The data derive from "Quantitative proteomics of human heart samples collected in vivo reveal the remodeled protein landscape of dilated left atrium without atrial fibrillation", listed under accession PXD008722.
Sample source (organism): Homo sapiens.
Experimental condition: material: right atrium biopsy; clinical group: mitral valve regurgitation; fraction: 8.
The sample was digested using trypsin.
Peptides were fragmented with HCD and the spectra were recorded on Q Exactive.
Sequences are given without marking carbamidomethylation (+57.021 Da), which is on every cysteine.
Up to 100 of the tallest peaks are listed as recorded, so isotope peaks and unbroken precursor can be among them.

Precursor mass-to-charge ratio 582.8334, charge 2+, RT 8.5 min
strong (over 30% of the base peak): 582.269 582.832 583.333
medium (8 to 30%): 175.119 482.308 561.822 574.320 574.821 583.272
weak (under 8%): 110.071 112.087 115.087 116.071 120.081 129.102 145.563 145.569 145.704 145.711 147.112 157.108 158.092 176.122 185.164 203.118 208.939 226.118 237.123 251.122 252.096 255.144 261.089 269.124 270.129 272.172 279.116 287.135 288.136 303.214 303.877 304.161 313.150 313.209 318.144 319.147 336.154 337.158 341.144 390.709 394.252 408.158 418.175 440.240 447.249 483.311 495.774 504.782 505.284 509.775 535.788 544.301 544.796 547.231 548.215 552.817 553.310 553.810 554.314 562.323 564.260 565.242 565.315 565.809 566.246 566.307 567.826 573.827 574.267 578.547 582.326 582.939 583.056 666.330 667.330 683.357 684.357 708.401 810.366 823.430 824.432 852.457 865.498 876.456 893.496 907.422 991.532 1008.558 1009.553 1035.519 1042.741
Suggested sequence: RRGSPEPLPR
How sure: 99%
Modified residues: none; Chemical formula: C49H85N19O14; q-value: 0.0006; Source protein: PGC-1 and ERR-induced regulator in muscle protein 1 (PERM1, Q5SV97); Protein positions: 630-639; Observed mass: 1163.652 Da; Order not fixed by the main ion series: G3-S4, P5-E6
Ion assignments:
ion	m/z
y1	175.119
y2	272.172
y4	482.308
y6	708.401
y8	852.457
y9	1008.558
y9(2+)	504.782
b2	313.209
b6	683.357
b7(2+)	390.709
b8	893.496
b8(2+)	447.249
b9(2+)	495.774
y1-18	157.108
y1-17	158.092
y2-17	255.144
y9-17	991.532
b4-17	440.240
b6-17	666.330
a8	865.498
precursor-18(2+)	573.827
precursor-17(2+)	574.320
precursor(2+)	582.832
imm. R-17	112.087
y1+i	176.122
y4+i	483.311
y9(2+)+i	505.284
precursor-17(2+)+i	574.821
b6-17+i	667.330
b6+i	684.357
y9+i	1009.553